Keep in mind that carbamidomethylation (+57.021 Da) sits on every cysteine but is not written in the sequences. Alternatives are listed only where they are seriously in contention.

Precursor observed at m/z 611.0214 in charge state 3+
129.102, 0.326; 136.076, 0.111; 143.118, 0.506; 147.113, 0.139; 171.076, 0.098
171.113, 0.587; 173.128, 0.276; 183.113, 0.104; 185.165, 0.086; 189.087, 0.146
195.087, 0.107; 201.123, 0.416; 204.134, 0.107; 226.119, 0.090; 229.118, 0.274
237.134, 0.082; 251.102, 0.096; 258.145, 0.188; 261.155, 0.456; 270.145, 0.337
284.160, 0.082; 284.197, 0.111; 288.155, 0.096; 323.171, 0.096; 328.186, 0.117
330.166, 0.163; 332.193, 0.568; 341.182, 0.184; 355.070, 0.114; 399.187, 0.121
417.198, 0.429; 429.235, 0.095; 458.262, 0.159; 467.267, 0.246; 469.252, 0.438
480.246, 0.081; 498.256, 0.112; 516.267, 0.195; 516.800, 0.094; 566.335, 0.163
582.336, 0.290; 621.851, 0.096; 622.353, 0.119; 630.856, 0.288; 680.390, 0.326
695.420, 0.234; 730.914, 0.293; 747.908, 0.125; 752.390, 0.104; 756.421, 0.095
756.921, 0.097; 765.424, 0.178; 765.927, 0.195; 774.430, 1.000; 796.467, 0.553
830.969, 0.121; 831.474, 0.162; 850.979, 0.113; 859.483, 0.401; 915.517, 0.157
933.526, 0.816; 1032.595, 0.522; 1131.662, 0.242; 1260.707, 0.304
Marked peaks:
- 147.113: y1 +K
- 204.134: y2 +G
- 261.155: y3 +G
- 332.193: y4 +A
- 469.252: y5 +H
- 582.336: y6 +L
- 695.420: y7 +I
- 796.467: y8 +T
- 933.526: y9 +H
- 467.267: y9 2+
- 1032.595: y10 +V
- 516.800: y10 2+
- 1131.662: y11 +V
- 566.335: y11 2+
- 1260.707: y12 +E
- 630.856: y12 2+
- 680.390: y13 2+ +V
- 730.914: y14 2+ +T
- 774.430: y15 2+ +S
- 830.969: y16 2+ +I
- 859.483: y17 2+ +G
- 171.113: b2 +LG
- 284.197: b3 +I
- 129.102: y1-H2O
- 915.517: y9-H2O
- 458.262: y9-H2O 2+
- 621.851: y12-H2O 2+
- 765.424: y15-H2O 2+
- 143.118: a2
- 171.076: int. ST-H2O
- 173.128: int. IS-CO
- 183.113: int. IS-H2O
- 189.087: int. ST
- 201.123: int. IS
- 229.118: int. VE
- 237.134: int. VH
- 258.145: int. GIS
- 270.145: int. STV-H2O
- 288.155: int. STV
- 328.186: int. VEV
- 330.166: int. TVE
- 417.198: int. STVE
- 429.235: int. TVEV
- 622.353: y12-H2O 2+ 13C
- 765.927: y15-H2O 2+ 13C
- 831.474: y16 2+ 13C
Top hit: LGISTVEVVHTILHAGGK
Probability correct: 99%
PTMs: none
Formula: C82H139N23O24
Calculated mass: 1830.0363 Da
Mass error: +3.3 ppm
Protein's organism: Acetivibrio thermocellus
Precursor neutral mass: 1830.042 Da
Order not shown by the fragments: none

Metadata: The sample: organism: SEM1b microbial consortium (Ruminiclostridium thermocellum, Coprothermobacter proteolyticus, Methanothermobacter thermautotrophicus and others); material: cells from culture; medium: spruce cellulose medium; time: 23 h. Proteolysis: trypsin. Peptides were fragmented with HCD and the spectra were recorded on Q Exactive.